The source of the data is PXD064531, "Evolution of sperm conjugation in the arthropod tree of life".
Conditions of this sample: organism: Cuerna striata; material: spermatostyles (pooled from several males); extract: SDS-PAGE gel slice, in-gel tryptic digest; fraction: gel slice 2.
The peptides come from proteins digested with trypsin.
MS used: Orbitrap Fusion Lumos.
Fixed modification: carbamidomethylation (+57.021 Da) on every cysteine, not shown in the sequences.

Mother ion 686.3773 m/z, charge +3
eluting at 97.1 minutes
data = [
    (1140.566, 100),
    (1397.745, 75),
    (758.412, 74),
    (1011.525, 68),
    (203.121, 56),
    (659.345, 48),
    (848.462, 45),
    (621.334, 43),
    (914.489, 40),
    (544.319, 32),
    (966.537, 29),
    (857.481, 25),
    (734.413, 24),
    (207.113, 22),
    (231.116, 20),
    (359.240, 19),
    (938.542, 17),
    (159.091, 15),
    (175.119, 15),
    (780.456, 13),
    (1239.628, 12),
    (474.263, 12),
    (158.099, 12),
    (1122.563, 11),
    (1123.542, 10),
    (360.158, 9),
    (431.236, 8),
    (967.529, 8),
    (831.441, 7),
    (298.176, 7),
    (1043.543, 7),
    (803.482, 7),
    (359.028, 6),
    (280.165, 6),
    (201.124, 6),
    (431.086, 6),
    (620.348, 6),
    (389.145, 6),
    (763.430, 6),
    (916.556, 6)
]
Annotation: 175.119 y(1) +R; 431.236 y(3) +QQ; 544.319 y(4) +L; 659.345 y(5) +D; 758.412 y(6) +V; 857.481 y(7) +V; 1043.543 y(8) +W; 1397.745 y(12); 763.430 y(13) 2+ +K; 207.113 a(2); 280.165 int. PSL-H2O; 298.176 int. PSL; 159.091 imm(W)
Proposed sequence: AYPSLKPLGSWVVDLQQR (0.99)
Mass error: -0.2 ppm; Cleavages seen: 9 of 17; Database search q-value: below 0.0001